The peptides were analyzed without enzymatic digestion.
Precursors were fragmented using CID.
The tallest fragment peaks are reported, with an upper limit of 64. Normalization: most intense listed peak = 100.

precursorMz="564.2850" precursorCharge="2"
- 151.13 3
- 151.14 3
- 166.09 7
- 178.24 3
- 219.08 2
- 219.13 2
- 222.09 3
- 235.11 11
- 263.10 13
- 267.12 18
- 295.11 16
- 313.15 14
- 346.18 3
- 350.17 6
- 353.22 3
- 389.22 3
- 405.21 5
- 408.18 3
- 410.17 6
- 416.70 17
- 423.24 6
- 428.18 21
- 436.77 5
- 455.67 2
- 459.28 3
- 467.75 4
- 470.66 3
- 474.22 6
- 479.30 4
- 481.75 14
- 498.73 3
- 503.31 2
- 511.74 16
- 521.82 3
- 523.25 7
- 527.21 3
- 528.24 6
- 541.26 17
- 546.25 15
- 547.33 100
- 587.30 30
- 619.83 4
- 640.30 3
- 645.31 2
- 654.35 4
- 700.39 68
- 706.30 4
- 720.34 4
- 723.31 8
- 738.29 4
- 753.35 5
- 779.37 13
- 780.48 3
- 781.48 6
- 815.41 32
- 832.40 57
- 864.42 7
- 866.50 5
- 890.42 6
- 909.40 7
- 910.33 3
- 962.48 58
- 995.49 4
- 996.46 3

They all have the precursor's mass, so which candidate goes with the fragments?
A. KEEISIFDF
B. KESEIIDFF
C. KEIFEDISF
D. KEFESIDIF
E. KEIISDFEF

B fits best. Matched b and y ions stand at 7 for A, 11 for B, 3 for C, 4 for D and 3 for E.

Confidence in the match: confident
Ions assigned:
m/z 700.39: b6
m/z 962.48: b8
m/z 815.41: b7
m/z 587.30: b5
m/z 428.18: y3
m/z 541.26: y4
m/z 313.15: y2
m/z 481.75: b8^2+
m/z 523.25: y4-H2O
m/z 166.09: y1
m/z 474.22: b4
m/z 410.17: y3-H2O
m/z 654.35: y5